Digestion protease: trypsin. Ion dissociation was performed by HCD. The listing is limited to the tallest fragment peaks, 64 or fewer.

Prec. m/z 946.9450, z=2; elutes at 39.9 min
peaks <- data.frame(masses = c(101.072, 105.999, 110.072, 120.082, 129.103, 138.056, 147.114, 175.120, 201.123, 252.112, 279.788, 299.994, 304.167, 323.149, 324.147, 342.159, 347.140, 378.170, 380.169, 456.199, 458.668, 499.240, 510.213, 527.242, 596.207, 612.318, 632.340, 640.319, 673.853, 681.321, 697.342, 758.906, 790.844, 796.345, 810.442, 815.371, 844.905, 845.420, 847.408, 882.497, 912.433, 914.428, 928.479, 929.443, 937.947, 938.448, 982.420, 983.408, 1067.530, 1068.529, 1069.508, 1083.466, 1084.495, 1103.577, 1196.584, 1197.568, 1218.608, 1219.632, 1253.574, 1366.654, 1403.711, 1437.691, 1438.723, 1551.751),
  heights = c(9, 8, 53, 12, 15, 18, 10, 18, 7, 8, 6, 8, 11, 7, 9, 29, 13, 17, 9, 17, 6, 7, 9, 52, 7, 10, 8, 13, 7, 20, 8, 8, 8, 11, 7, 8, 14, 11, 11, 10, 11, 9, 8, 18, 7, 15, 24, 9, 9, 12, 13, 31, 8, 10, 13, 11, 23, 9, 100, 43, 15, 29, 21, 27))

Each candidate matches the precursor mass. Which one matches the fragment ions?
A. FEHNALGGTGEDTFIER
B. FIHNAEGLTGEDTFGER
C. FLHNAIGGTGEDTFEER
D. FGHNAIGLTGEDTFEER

FGHNAIGLTGEDTFEER, option D. Matching b and y ions: 2 for A, 2 for B, 7 for C and 17 for D.

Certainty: 99%
Fragment matches:
mz,ion
1253.57,y11
110.07,imm(H)
527.24,b5
1366.65,y12
1083.47,y9
1437.69,y13
342.16,b3
1551.75,y14
982.42,y8
681.32,y5
175.12,y1
456.20,b4
378.17,int TFE
938.45,precursor-NH3²⁺
844.91,y15²⁺
640.32,b6
120.08,imm(F)
304.17,y2
796.35,y6
380.17,int GHNA
510.21,b5-NH3
324.15,b3-H2O
697.34,b7
252.11,int HN
937.95,precursor-H2O²⁺
810.44,b8
323.15,int HNA